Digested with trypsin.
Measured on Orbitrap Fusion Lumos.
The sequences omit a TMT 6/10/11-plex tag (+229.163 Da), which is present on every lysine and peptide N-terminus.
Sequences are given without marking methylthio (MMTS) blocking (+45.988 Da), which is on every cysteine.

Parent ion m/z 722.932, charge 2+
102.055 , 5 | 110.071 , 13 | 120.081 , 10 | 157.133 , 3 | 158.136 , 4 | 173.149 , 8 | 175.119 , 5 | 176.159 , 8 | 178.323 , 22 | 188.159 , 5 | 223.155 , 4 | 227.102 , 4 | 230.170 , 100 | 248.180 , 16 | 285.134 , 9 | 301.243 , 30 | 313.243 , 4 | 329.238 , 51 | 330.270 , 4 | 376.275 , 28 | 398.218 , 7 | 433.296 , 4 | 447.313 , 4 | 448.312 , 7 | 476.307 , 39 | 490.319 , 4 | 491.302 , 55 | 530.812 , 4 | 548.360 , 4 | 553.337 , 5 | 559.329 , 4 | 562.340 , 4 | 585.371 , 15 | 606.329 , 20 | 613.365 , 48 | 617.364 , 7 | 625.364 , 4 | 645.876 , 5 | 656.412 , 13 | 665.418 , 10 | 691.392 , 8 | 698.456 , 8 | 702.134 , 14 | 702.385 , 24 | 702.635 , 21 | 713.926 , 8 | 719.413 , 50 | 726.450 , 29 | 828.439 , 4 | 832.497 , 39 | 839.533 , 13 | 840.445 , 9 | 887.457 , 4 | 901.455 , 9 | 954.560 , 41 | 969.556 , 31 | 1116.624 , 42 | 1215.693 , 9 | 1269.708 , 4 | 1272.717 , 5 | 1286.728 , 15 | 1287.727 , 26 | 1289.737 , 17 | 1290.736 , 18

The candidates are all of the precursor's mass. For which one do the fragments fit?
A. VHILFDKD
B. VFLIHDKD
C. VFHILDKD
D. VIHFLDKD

Candidate C. The number of matched b and y ions is 7 for A, 9 for B, 13 for C and 9 for D.

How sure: 0.99
Fragment ions: whole tag at 230.170; y2 at 491.302; b1 at 329.238; y4 at 719.413; b3 at 613.365; y7 at 1116.624; b6 at 954.560; b2 at 476.307; y5 at 832.497; y6 at 969.556; a1 at 301.243; b4 at 726.450; y4-NH3 at 702.385; y3 at 606.329; a3 at 585.371; b5 at 839.533; b7^2 at 656.412; imm(H) at 110.071; imm(F) at 120.081; internal FH at 285.134; a4 at 698.456; parent-H2O^2 at 713.926; internal FHI at 398.218; a2 at 448.312